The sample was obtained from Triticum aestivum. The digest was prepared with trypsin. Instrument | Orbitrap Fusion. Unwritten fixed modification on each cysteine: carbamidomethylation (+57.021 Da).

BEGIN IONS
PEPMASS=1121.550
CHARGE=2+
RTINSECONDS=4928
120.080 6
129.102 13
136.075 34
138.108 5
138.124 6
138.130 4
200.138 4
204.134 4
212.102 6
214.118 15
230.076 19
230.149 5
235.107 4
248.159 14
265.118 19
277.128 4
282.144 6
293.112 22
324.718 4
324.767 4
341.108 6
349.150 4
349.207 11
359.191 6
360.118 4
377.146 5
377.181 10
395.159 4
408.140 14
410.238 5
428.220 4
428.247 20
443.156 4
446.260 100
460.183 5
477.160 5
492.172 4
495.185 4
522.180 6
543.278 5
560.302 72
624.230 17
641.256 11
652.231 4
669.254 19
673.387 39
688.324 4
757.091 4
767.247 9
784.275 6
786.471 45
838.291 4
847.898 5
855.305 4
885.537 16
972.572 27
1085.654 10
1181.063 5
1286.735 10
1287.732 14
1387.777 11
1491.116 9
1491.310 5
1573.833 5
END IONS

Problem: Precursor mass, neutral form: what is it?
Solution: M = (m/z − 1.00728) × 2 = 2241.085 Da.

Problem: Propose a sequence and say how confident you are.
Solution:
1) YEDNFDATSNLSVIINPTTK	99%

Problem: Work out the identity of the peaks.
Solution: immonium F 120.080, y1-H2O 129.102, immonium Y 136.075, int NP 212.102, int DN 230.076, y2-H2O 230.149, y2 248.159, a2 265.118, b2 293.112, y3 349.207, int DNF 377.146, b3 408.140, y4-H2O 428.247, y4 446.260, int DNFD 492.172, b4 522.180, y5-NH3 543.278, y5 560.302, a5 641.256, b5-NH3 652.231, b5 669.254, y6 673.387, b6-NH3 767.247, b6 784.275, y7 786.471, b7-NH3 838.291, b7 855.305, y8 885.537, y9 972.572, y10 1085.654, y12 1286.735, y12 isotope 1287.732, y13 1387.777, y15 1573.833